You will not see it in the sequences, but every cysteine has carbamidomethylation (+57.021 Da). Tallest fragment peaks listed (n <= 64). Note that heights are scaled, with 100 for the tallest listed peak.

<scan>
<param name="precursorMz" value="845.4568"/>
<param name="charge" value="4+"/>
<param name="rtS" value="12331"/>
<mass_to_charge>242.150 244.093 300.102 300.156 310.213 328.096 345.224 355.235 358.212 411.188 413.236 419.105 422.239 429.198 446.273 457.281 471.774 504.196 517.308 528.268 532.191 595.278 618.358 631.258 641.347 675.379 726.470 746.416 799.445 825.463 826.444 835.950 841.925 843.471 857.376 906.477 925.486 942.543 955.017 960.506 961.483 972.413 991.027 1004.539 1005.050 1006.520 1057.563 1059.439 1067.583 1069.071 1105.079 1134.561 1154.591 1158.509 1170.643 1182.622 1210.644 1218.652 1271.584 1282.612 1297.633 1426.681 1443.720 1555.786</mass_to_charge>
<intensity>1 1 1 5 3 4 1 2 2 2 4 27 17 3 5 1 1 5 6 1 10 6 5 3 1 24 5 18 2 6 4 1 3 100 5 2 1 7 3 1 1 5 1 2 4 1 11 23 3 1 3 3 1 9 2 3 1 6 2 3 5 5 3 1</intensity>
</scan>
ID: VPLFIRPEDDDEKQLLVEAIDVPAGTATLGR at M+1 (90%)
PTMs: none
Chemical formula: C150H245N39O49
Calculated mass: 3376.7878 Da
Cleavages seen: 21 of 30
Protein match: Integrin beta-4 (ITGB4, P16144)
Species: Homo sapiens
Order taken from the database: V1-L3, I5-R6, P7-D9, K13-Q14, L29-R31
Assigned peaks: 242.150 QL internal, 300.156 VEA internal, 310.213 b3, 345.224 y3, 355.235 QLL internal, 358.212 PLF internal, 413.236 y9-H2O++, 422.239 y9++, 429.198 EAID internal, 446.273 y4, 457.281 b4, 471.774 y10++, 517.308 y5, 618.358 y6, 675.379 y7, 726.470 b6, 746.416 y8, 825.463 y9-H2O, 826.444 y9-NH3, 841.925 b14++, 843.471 y9, 942.543 y10, 955.017 b16++, 1004.539 b17++, 1005.050 b17++ iso1, 1057.563 y11, 1067.583 b9, 1069.071 b18++, 1170.643 y12, 1182.622 b10, 1218.652 b21++, 1297.633 b11, 1426.681 b12

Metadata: Source organism: Homo sapiens. Conditions of this sample: material: colon mucosa biopsy; clinical group: rheumatoid arthritis, gastrointestinal healthy; method: label-free LC-MS/MS, Q Exactive Plus, positive DDA. The peptides come from proteins digested with trypsin. Tandem mass spectra were obtained by HCD.